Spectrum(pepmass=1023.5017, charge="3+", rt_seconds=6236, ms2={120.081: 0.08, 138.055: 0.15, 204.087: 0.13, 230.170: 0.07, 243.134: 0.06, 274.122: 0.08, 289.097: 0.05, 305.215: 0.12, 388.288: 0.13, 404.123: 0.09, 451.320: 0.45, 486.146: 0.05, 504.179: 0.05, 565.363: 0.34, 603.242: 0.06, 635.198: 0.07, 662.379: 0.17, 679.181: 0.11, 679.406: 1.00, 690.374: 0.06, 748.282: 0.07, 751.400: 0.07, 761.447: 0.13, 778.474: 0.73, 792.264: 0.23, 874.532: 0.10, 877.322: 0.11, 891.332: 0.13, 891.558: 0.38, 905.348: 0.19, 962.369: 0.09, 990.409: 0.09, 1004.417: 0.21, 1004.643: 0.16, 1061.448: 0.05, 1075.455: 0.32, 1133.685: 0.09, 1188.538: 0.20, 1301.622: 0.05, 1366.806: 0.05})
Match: IC[Carbamidomethyl]QDC[Carbamidomethyl]DLVALLEDDSGMELLVNNK[TMTpro]
P(correct): 99%
PTMs: carbamidomethylation on C2, carbamidomethylation on C5 and a TMTpro tag on K24
Chemical formula: C122[13C]7H215N31[15N]2O46S3
Monoisotopic mass: 3067.4837 Da
Mass error: -0.1 ppm
Intensity explained: 77%
Bond coverage: 14 of 23
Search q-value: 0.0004
Source protein: E3 ubiquitin-protein ligase UBR4 (Ubr4, Q2TL32)
Residues: 4401-4424
Order not shown by the fragments: I1-C2, Q3-D6, E12-M17
Peak labels: int LE at 243.134; b2 at 274.122; int C[Carbamidomethyl]Q at 289.097; whole tag at 305.215; int C[Carbamidomethyl]QD at 404.123; y1 at 451.320; int DC[Carbamidomethyl]DL at 504.179; y2 at 565.363; y3-NH3 at 662.379; y3 at 679.406; y4-NH3 at 761.447; y4 at 778.474; b6 at 792.264; y5-NH3 at 874.532; y5 at 891.558; b7 at 905.348; b8 at 1004.417; y6 at 1004.643; b9 at 1075.455; y7 at 1133.685; b10 at 1188.538; b11 at 1301.622

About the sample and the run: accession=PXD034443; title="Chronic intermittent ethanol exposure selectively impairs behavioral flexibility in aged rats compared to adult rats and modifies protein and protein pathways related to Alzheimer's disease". Sample from Rattus norvegicus. Sample conditions: material: hippocampus; time: young adult (8 weeks old at start); tmt mix: ethanol gavage and water gavage rats; fraction: 15. The proteins had been digested by trypsin. Acquisition was done on Q Exactive HF.